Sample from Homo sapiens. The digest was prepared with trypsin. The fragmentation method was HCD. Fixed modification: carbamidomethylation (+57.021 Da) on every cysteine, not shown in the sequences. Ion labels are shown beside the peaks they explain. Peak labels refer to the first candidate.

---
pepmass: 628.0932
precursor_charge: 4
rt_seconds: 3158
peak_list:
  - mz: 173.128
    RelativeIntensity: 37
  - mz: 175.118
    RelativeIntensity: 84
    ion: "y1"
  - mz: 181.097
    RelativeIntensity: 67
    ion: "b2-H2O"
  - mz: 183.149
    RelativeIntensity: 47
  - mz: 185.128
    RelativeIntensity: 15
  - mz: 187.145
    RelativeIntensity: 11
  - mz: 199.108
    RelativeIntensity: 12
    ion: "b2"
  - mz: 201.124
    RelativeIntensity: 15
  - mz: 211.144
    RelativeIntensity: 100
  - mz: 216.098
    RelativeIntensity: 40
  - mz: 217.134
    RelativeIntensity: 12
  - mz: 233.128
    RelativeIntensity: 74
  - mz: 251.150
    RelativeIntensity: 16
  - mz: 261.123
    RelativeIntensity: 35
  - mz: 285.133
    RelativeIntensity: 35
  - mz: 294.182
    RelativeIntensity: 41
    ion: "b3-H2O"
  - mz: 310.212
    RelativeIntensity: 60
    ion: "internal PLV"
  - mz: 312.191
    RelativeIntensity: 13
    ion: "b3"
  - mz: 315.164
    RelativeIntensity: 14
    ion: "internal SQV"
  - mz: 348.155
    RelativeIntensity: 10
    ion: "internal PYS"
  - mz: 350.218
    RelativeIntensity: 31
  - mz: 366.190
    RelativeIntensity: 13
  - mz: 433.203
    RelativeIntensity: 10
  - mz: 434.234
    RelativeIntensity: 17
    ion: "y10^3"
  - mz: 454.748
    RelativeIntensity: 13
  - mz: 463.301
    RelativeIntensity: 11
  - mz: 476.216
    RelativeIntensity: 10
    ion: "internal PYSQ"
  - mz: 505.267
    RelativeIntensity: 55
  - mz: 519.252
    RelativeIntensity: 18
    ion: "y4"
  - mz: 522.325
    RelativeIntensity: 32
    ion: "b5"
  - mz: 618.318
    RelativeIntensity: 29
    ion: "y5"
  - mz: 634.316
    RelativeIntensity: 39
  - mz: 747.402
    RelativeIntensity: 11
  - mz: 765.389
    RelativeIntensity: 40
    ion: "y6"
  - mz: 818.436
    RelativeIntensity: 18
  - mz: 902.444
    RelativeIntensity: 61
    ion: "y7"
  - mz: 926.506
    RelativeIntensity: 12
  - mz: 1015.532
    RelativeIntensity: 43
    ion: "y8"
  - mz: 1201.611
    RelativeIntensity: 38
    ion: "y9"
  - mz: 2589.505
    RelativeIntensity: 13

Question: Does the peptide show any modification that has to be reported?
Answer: Nope.

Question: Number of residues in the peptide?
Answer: The peptide has 21 residues.

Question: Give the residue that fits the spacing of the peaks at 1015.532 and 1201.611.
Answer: The match is tryptophan (W): gap 186.079, residue mass 186.079.

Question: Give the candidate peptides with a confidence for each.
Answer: PTLPLVIPYSQVWIHFVTNER, confident, 99%

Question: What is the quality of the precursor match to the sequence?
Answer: Theoretical m/z = 628.0955, thus error = -3.7 ppm.

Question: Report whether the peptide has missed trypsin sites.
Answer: No, none.